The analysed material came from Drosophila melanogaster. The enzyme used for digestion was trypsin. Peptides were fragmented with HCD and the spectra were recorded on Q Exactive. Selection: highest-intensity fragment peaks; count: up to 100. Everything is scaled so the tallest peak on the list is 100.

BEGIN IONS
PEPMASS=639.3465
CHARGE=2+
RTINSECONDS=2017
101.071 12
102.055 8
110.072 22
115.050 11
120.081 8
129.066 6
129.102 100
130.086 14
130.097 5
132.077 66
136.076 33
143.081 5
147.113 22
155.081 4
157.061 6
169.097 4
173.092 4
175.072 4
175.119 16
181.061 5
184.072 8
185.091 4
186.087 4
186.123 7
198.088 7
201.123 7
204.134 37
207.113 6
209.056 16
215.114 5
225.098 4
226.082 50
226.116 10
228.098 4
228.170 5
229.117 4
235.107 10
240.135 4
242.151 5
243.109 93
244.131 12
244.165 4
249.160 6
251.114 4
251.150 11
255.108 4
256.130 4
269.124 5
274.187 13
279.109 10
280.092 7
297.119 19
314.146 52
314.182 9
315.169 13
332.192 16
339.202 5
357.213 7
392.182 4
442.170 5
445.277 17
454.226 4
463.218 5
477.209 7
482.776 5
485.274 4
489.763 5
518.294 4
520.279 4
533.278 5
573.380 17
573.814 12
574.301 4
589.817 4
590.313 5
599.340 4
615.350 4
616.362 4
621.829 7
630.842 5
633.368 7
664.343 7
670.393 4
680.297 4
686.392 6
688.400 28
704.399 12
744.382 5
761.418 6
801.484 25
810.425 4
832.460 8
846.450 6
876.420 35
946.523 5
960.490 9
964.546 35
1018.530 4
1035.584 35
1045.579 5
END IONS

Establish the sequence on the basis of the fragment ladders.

The precursor m/z of 639.3465 at charge 2+ translates to a neutral mass of 1276.678 Da.

y ions read from the C-terminal end; the starting point is water plus a proton (19.018):
y1 147.113: +128.095 = K
y2 204.134: +57.021 = G
y3 332.192: +128.058 = Q
y4 445.277: +113.085 = L/I
y6 688.400: +243.123 = tentatively D + K, or R + S, order unknown
y7 801.484: +113.084 = L/I
y8 964.546: +163.062 = Y
y9 1035.584: +71.038 = A
From the end of the y ladder to the whole peptide (MH+): 242.10 = tentatively N + Q, order unknown

b series, N-terminal residue first, counted from a proton (1.007):
b2 243.109: +242.102 = tentatively N + Q, order unknown
b3 314.146: +71.037 = A
b4 477.209: +163.063 = Y

Result: {242.102}AYL{243.123}LQGK, incomplete where a mass is shown. L is written for L/I.

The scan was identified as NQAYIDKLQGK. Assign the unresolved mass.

242.102 Da is NQ, whose residues add up to 242.102.
243.123 Da is DK, whose residues add up to 243.122.
Whole peptide: calculated 1276.678 Da, measured 1276.678.

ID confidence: 99%
Labelled peaks:
129.102 → y1-H2O
243.109 → b2
314.146 → b3
226.082 → b2-NH3
204.134 → y2
964.546 → y8
1035.584 → y9
136.076 → immonium Y
688.400 → y6
801.484 → y7
147.113 → y1
297.119 → b3-NH3
445.277 → y4
332.192 → y3
130.086 → y1-NH3
315.169 → y3-NH3
573.814 → y10-NH3^2
101.071 → immonium Q
244.131 → int. DK
235.107 → int. AY
314.182 → y3-H2O
357.213 → int. IDK
186.123 → y2-H2O
477.209 → b4
201.123 → int. ID-CO
207.113 → int. AY-CO
482.776 → y8^2
215.114 → a2
242.151 → int. LQ
463.218 → int. AYID
485.274 → int. DKLQ
229.117 → int. ID
518.294 → y9^2
520.279 → int. YIDK
392.182 → int. YID
670.393 → y6-H2O
225.098 → b2-H2O
186.087 → int. QG